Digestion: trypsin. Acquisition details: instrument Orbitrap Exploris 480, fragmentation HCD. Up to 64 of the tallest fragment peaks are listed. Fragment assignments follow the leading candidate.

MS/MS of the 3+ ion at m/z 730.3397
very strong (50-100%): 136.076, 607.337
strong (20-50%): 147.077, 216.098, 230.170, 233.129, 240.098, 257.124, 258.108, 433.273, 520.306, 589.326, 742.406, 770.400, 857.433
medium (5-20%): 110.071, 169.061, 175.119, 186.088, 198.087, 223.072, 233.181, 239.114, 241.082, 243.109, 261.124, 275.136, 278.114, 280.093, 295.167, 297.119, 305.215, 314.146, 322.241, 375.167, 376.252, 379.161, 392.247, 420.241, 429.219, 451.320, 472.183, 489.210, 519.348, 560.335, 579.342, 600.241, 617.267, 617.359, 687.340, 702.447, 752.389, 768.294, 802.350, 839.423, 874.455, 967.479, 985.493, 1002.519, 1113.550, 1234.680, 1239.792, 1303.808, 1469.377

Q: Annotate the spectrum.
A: 136.076 [immonium Y] | 147.077 [y1] | 186.088 [internal QG] | 198.087 [internal SQ-H2O] | 216.098 [internal SQ] | 233.129 [internal PY-CO] | 243.109 [internal NQ] | 257.124 [y2-H2O] | 258.108 [y2-NH3] | 261.124 [internal PY] | 275.136 [y2] | 278.114 [internal YN] | 305.215 [intact tag] | 314.146 [internal QGQ] | 375.167 [internal PYN] | 379.161 [internal YSQ] | 433.273 [b1] | 489.210 [internal PYNN] | 520.306 [b2] | 579.342 [a3] | 589.326 [b3-H2O] | 607.337 [b3] | 617.267 [internal PYNNQ] | 742.406 [a4] | 752.389 [b4-H2O] | 770.400 [b4] | 839.423 [b5-H2O] | 857.433 [b5] | 967.479 [b6-H2O] | 985.493 [b6] | 1113.550 [b7]

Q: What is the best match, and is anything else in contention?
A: {"(+304.21)-QSSYSQQPYNNQGQQQ": "99%"}

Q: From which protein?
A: TATA-binding protein-associated factor 2N (TAF15, Q92804), residues 75 to 90.